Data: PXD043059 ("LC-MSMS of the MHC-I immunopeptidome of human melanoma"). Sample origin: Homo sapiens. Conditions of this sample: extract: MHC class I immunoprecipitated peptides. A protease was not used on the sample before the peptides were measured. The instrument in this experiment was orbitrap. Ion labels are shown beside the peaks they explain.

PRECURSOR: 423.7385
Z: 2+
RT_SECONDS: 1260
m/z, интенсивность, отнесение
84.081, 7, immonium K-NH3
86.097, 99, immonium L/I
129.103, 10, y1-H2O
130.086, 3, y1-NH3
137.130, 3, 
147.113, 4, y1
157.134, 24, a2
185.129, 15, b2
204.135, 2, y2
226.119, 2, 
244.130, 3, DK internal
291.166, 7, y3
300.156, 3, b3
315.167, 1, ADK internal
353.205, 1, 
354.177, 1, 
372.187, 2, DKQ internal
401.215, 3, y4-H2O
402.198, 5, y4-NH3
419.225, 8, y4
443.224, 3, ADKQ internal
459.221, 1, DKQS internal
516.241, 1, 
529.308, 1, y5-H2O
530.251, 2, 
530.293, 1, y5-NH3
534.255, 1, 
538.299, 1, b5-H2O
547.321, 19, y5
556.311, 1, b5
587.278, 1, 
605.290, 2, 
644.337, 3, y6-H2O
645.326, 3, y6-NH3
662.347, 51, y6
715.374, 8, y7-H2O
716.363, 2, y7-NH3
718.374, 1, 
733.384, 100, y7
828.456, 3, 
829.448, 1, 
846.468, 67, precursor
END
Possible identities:
#1 IADKQSGK	99%
Mods: none
Theoretical neutral mass: 845.4607 Da
Precursor mass error: +2.1 ppm
Share of listed intensity explained: 96%
Backbone bonds with an ion: 7 of 7
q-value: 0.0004
Protein's organism: Homo sapiens